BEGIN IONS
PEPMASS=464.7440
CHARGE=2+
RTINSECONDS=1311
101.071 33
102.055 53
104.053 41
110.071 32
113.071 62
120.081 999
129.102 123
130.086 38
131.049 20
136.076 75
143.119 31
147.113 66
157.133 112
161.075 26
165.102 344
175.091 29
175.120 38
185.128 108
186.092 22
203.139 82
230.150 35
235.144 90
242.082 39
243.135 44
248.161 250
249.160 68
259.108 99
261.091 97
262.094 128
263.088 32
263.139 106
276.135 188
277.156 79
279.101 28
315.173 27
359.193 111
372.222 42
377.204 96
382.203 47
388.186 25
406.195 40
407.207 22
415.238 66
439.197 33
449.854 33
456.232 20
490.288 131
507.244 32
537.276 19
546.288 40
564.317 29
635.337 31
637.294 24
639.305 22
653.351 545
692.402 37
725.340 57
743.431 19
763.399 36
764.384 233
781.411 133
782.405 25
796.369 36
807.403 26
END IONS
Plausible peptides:
1. FQYLETK - 99%
Modified residues: none; Formula: C44H65N9O13; Calculated monoisotopic mass: 927.4702 Da; Precursor mass error: +3.5 ppm; Explained intensity: 65%; Backbone bonds with an ion: 6 of 6; Protein match: Nucleoside triphosphate pyrophosphohydrolase (Celly_0061, F0RFF4); Organism: Cellulophaga lytica; Observed mass: 927.473 Da; Residues whose order the peaks leave open: none
Fragment assignments: 101.07 [immonium Q], 102.06 [immonium E], 120.08 [immonium F], 129.10 [y1-H2O], 130.09 [y1-NH3], 136.08 [immonium Y], 147.11 [y1], 230.15 [y2-H2O], 243.14 [int. LE], 248.16 [y2], 249.16 [int. YL-CO], 259.11 [b2-NH3], 276.14 [b2], 277.16 [int. YL], 359.19 [y3-H2O], 377.20 [y3], 382.20 [y6-H2O^2+], 388.19 [int. YLE-H2O], 406.20 [int. YLE], 439.20 [b3], 456.23 [precursor-NH3^2+], 490.29 [y4], 507.24 [int. YLET], 635.34 [y5-H2O], 653.35 [y5], 763.40 [y6-H2O], 764.38 [y6-NH3], 781.41 [y6]

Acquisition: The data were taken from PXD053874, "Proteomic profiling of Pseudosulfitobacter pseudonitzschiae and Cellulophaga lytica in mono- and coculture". Species in the dataset: Cellulophaga lytica and Pseudosulfitobacter pseudonitzschiae. Conditions of this sample: material: cells from agar colonies; medium: RMAR agar (1.2% agar). The peptides come from proteins digested with trypsin. Fragmentation by HCD; spectra measured on Orbitrap Exploris 480.